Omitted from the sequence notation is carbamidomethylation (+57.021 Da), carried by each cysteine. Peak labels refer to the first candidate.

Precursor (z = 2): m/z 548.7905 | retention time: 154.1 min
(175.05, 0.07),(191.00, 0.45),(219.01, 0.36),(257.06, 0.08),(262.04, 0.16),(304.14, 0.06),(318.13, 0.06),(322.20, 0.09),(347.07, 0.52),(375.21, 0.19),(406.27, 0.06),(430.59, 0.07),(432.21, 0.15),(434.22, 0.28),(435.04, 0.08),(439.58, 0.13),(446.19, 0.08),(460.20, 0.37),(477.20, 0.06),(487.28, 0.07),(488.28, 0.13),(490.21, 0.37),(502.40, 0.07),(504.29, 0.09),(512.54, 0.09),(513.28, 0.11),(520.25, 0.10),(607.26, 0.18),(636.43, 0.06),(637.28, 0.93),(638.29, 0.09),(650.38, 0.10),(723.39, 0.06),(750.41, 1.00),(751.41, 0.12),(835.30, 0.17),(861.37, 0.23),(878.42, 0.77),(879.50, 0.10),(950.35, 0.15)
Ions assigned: a2 191.00 | b2 219.01 | y2 262.04 | b3 347.07 | y3 375.21 | y7-H2O²⁺ 430.59 | a4 432.21 | y7²⁺ 439.58 | b4 460.20 | y4 490.21 | y8-H2O²⁺ 504.29 | y8²⁺ 513.28 | b5 607.26 | y5 637.28 | y5 iso1 638.29 | y6 750.41 | y6 iso1 751.41 | b7 835.30 | y7-NH3 861.37 | y7 878.42 | y7 iso1 879.50 | b8 950.35
Likeliest peptide: AFQLFDLDK 99%
Formula: C52H77N11O15 | Calculated monoisotopic mass: 1095.5601 Da | Precursor error: +5.8 ppm | Stretches of unproven order: none

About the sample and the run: Source organism: Leishmania donovani. Sample details: strain: HU3; material: promastigote cells; time: mid-logarithmic growth phase; medium: RPMI with 10% fetal bovine serum and hemin. The digestion used trypsin. Which instrument? LTQ Orbitrap Velos. Expect fragment mass errors of up to 0.5 m/z.